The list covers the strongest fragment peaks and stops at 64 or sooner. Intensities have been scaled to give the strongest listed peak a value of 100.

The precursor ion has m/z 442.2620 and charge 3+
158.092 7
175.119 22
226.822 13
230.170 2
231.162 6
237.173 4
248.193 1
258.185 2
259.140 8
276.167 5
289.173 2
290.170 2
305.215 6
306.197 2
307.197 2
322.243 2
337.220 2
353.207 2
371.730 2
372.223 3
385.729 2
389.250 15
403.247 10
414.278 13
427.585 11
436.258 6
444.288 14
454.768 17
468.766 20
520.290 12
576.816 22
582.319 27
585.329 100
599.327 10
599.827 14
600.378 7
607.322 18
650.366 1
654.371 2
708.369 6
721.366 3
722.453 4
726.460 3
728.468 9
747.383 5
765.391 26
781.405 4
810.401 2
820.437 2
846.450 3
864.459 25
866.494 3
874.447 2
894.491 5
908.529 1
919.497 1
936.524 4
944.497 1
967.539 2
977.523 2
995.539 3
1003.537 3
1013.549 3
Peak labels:
158.092 → y1-NH3
175.119 → y1
231.162 → b1²⁺
259.140 → y2-NH3
276.167 → y2
305.215 → whole tag
372.223 → y3-NH3
389.250 → y3
403.247 → b5²⁺
436.258 → precursor-H2O³⁺
468.766 → b6²⁺
520.290 → y4
600.378 → b3-NH3
607.322 → y5
708.369 → y6
747.383 → y7-H2O
765.391 → y7
846.450 → y8-H2O
864.459 → y8
908.529 → a6
919.497 → b6-NH3
936.524 → b6
Ranking:
  [TMTpro]-RVGTSMLTR [99%]
PTMs: a TMTpro tag on the N-terminus; Theoretical neutral mass: 1323.7617 Da; Precursor mass error: +1.8 ppm; Bonds covered: 8 of 8; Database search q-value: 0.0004

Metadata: The proteins had been digested by trypsin. MS/MS acquired on Orbitrap Fusion Lumos.